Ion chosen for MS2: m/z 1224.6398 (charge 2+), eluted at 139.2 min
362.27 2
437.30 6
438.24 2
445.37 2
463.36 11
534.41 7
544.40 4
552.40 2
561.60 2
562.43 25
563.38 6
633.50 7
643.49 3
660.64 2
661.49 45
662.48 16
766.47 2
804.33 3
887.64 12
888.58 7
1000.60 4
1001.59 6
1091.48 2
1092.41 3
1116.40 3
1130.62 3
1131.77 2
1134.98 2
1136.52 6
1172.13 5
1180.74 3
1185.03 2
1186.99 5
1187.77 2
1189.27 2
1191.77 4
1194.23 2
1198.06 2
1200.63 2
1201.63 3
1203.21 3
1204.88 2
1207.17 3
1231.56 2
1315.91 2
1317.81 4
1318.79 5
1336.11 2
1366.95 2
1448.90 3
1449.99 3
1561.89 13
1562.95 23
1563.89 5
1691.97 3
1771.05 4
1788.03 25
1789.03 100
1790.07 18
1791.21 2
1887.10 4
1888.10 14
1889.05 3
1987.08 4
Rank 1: [TMTpro]-GTVVPEPFSTESFTLDVYR, probability 0.99
Molecular formula: C106[13C]7H171N23[15N]2O35
Intensity explained: 43%
Cleavages seen: 10 of 18
Species: Homo sapiens
Measured neutral mass: 2447.265 Da
Matched peaks:
362.27 2 b1+
437.30 6 y3+
438.24 2 y3+ M+1
445.37 2 b2-H2O+
463.36 11 b2+
534.41 7 ?
544.40 4 b3-H2O+
552.40 2 y4+
561.60 2 ?
562.43 25 b3+
563.38 6 b3+ M+1
633.50 7 a4+
643.49 3 b4-H2O+
660.64 2 ?
661.49 45 b4+
662.48 16 b4+ M+1
766.47 2 y6+
804.33 3 ?
887.64 12 b6+
888.58 7 b6+ M+1
1000.60 4 y8+
1001.59 6 ?
1091.48 2 ?
1092.41 3 ?
1116.40 3 ?
1130.62 3 ?
1131.77 2 ?
1134.98 2 ?
1136.52 6 ?
1172.13 5 ?
1180.74 3 ?
1185.03 2 ?
1186.99 5 ?
1187.77 2 ?
1189.27 2 ?
1191.77 4 ?
1194.23 2 ?
1198.06 2 ?
1200.63 2 b9-H2O+
1201.63 3 ?
1203.21 3 ?
1204.88 2 ?
1207.17 3 ?
1231.56 2 ?
1315.91 2 ?
1317.81 4 y11+
1318.79 5 ?
1336.11 2 ?
1366.95 2 ?
1448.90 3 b11+
1449.99 3 ?
1561.89 13 y13+
1562.95 23 ?
1563.89 5 ?
1691.97 3 ?
1771.05 4 ?
1788.03 25 y15+
1789.03 100 ?
1790.07 18 ?
1791.21 2 ?
1887.10 4 y16+
1888.10 14 ?
1889.05 3 ?
1987.08 4 ?

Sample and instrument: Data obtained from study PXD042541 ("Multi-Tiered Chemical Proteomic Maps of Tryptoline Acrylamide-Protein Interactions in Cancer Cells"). Organism: Homo sapiens. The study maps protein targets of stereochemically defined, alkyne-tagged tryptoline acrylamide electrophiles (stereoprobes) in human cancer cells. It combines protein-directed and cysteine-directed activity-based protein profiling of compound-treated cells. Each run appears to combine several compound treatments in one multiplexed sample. The peptides come from proteins digested with trypsin. How were the ions fragmented? By CID. Fragment tolerance: 0.5 m/z.